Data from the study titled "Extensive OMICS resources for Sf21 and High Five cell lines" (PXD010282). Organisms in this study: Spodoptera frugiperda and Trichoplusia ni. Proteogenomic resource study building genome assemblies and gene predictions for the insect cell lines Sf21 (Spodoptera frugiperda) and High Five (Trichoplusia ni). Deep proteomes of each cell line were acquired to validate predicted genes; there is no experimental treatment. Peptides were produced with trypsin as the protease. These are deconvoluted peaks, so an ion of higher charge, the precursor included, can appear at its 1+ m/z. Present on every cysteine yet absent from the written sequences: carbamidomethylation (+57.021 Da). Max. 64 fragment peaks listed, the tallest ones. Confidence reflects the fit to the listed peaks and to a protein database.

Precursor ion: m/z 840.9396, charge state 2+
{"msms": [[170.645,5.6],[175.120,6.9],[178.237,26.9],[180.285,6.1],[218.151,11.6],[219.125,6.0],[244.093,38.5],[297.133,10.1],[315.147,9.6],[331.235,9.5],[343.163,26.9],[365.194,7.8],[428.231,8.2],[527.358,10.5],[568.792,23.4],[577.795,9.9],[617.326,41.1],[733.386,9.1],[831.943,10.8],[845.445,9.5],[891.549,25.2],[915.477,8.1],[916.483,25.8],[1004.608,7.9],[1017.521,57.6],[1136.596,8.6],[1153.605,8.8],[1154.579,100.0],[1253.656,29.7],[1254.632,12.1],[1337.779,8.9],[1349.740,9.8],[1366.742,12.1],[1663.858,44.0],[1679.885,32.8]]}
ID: QWLVHTALDALEER
How sure: confident, 99%
Modifications: none
Molecular formula: C75H117N21O23
Error: +0.9 ppm
Explained intensity: 55%
Measured neutral mass: 1679.865 Da
Residues the ladder does not order: Q1-W2, L8-D9, A10-E13
Fragment assignments: y1+ = 175.120, y5+ = 617.326, y7+ = 845.445, y8+ = 916.483, y9+ = 1017.521, y10+ = 1154.579, y10++ = 577.795, y11+ = 1253.656, y12+ = 1366.742, b2+ = 315.147, b3+ = 428.231, y10-H2O+ = 1136.596, y10-H2O++ = 568.792, y12-NH3+ = 1349.740, b2-H2O+ = 297.133, p-H2O++ = 831.943